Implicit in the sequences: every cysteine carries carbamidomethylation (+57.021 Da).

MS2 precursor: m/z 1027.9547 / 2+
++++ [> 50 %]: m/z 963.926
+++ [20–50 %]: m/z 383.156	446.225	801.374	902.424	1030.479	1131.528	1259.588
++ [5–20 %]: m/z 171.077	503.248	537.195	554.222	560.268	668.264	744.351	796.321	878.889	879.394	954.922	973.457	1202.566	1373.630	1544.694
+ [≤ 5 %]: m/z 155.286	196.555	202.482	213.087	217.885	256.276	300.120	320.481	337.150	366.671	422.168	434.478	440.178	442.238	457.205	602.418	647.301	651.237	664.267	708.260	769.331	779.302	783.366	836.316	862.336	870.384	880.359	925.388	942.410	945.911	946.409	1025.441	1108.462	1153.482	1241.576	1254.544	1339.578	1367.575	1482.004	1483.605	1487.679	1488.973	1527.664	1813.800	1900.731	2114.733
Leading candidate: GAP(ox)GPDGNNGATGATGPSGGP(ox)GEK
Posterior probability: 75%
Other contenders: something unlisted (prob. 25%)
Observed mass: 2053.895 Da
Peaks accounted for:
- internal P(ox)G, 171.077
- internal PD, 213.087
- internal P(ox)GE, 300.120
- internal P(ox)GPD, 383.156
- internal P(ox)GPDG, 440.178
- y4, 446.225
- y5, 503.248
- internal P(ox)GPDGN, 554.222
- y6, 560.268
- y7, 647.301
- b8-H2O, 664.267
- y8, 744.351
- b9-NH3, 779.302
- y9-H2O, 783.366
- b9, 796.321
- y9, 801.374
- b10-NH3, 836.316
- y20-NH3²⁺, 870.384
- y20²⁺, 878.889
- y20²⁺ 13C, 879.394
- y10, 902.424
- y22-H2O²⁺, 954.922
- y22²⁺, 963.926
- y11, 973.457
- b12, 1025.441
- y12, 1030.479
- y13, 1131.528
- b14, 1153.482
- y14, 1202.566
- y15-H2O, 1241.576
- b15, 1254.544
- y15, 1259.588
- y16, 1373.630
- y17, 1487.679
- y18-NH3, 1527.664
- y18, 1544.694
- y21, 1813.800

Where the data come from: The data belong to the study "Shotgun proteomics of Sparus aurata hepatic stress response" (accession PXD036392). Taxonomy: Sparus aurata. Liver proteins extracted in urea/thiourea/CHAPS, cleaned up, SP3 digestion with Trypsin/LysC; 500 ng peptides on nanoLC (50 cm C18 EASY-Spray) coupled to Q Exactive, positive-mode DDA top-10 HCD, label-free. Conditions of this sample: material: liver; trial: net handling; time: 45 days. Cleaved with trypsin. Acquired on Q Exactive.